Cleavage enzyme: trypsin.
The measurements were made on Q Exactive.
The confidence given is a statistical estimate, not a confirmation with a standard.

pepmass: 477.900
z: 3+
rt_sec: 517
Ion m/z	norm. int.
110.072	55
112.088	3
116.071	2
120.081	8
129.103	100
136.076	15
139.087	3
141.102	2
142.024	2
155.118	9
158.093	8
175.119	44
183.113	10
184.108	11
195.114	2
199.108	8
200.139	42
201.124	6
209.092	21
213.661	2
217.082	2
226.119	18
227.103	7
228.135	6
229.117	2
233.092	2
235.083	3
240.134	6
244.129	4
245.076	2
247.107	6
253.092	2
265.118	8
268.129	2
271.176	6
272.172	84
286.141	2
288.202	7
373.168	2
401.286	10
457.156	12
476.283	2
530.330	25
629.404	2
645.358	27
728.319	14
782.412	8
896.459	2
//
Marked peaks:
* 175.119 = y1+ +R
* 288.202 = y2+ +I
* 401.286 = y3+ +I
* 530.330 = y4+ +E
* 645.358 = y5+ +D
* 782.412 = y6+ +H
* 896.459 = y7+ +N
* 244.129 = b2+ +DK
* 373.168 = b3+ +E
* 158.093 = y1-NH3+
* 271.176 = y2-NH3+
* 226.119 = b2-H2O+
* 227.103 = b2-NH3+
* 110.072 = immonium H
* 112.088 = immonium R-NH3
* 136.076 = immonium Y
Proposed sequence: DKEYNHDEIIR (0.95)
Modified residues: none; Molecular formula: C61H94N18O22; Theoretical neutral mass: 1430.6790 Da; Backbone bonds with an ion: 9 of 10; Neutral mass: 1430.678 Da; Residues whose order the peaks leave open: D1-K2